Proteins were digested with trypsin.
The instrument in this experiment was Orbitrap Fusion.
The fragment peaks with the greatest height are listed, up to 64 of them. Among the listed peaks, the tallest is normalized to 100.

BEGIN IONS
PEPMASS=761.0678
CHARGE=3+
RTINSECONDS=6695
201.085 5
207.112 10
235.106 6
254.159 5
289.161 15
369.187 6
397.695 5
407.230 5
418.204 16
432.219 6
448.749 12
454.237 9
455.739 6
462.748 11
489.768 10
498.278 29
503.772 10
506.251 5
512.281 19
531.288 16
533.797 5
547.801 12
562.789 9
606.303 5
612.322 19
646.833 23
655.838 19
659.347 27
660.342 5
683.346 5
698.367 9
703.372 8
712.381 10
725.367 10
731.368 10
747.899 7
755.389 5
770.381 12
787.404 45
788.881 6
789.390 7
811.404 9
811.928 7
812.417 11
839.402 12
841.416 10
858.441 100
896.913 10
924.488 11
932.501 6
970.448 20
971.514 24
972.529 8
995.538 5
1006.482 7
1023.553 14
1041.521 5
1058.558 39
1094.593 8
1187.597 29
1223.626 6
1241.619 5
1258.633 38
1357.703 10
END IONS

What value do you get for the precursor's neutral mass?
2280.182 Da, the result of (m/z minus 1.00728) times 3.

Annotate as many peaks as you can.
internal AE 201.085
b2 254.159
y2 289.161
b3 369.187
b7-NH3^2 397.695
y3 418.204
b8-NH3^2 454.237
b8^2 462.748
b9-NH3^2 503.772
b9^2 512.281
y4 531.288
b10^2 547.801
b12-H2O^2 646.833
b12^2 655.838
y5 659.347
b6 683.346
b13-H2O^2 703.372
b13^2 712.381
b14^2 747.899
parent-NH3^3 755.389
y6-NH3 770.381
y6 787.404
b7 811.404
b15^2 811.928
y7-NH3 841.416
y7 858.441
b8 924.488
b17^2 932.501
b9 1023.553
y9-NH3 1041.521
y9 1058.558
b10 1094.593
y10 1187.597
b11 1223.626
y11-NH3 1241.619
y11 1258.633
y12 1357.703

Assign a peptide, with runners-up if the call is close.
RPDKDAQLVAESIAQQLENR (prob. 99%)

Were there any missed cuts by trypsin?
Count: 1. Location: after K4.

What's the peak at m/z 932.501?
m/z 932.501 is due to b17^2, that is, the first 17 residues (RPDKDAQLVAESIAQQL), charge 2+.

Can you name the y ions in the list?
y2, y3, y4, y5, y6, y7, y9, y10, y11 and y12.

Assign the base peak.
At m/z 858.441: y7, corresponding to the last 7 residues (AQQLENR), charge 1+.